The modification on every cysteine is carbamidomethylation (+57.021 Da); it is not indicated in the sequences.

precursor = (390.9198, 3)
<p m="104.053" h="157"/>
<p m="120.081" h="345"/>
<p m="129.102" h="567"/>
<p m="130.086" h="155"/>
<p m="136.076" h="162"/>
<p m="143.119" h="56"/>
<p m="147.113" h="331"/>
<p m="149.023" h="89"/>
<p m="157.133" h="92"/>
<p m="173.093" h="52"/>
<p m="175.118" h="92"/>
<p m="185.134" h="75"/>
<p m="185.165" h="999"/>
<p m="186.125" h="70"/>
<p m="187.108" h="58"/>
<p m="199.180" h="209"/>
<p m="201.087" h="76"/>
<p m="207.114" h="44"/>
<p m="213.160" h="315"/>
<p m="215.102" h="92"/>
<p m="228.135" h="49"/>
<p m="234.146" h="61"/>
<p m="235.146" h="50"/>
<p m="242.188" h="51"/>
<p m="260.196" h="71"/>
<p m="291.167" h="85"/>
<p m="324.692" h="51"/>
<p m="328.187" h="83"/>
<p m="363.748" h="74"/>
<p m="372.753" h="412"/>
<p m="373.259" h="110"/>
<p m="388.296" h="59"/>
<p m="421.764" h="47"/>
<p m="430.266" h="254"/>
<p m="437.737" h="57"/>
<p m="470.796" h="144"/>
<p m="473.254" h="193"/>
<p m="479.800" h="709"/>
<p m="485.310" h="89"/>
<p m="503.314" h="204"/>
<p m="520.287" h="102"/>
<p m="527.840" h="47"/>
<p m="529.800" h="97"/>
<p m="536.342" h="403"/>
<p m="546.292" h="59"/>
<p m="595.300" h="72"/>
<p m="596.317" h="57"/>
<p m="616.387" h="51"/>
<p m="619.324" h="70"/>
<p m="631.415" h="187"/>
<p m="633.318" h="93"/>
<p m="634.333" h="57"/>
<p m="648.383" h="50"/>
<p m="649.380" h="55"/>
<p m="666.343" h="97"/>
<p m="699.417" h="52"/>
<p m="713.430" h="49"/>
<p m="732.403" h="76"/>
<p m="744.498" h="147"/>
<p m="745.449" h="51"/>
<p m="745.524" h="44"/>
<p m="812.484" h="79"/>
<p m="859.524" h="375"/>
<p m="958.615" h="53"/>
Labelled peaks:
y1 +K 147.113
y2 +I 260.196
y3 +K 388.296
y4 +D 503.314
y5 +K 631.415
y6 +L 744.498
y6++ 372.753
y7 +D 859.524
y7++ 430.266
y8++ +V 479.800
y9++ +I 536.342
b2 +VI 213.160
y1-H2O 129.102
y1-NH3 130.086
y2-H2O 242.188
y4-H2O 485.310
y6-H2O++ 363.748
y8-H2O++ 470.796
a2 185.165
int VD-CO 187.108
int VD 215.102
int IVD 328.187
Candidates, best first: {"VIVDLKDKIK": "99%"}
Calculated monoisotopic mass: 1169.7384 Da
Explained intensity: 62%
Cleavages seen: 9 of 9
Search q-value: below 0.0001
Observed mass: 1169.738 Da
Order taken from the database: none

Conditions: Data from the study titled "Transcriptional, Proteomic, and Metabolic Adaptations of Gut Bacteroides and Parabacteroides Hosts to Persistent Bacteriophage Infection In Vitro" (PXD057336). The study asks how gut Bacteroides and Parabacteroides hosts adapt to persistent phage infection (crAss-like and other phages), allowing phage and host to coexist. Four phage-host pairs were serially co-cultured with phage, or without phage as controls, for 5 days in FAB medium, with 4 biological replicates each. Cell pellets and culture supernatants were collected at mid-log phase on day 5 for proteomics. Enzyme: trypsin. These are HCD spectra acquired on Orbitrap Exploris 480.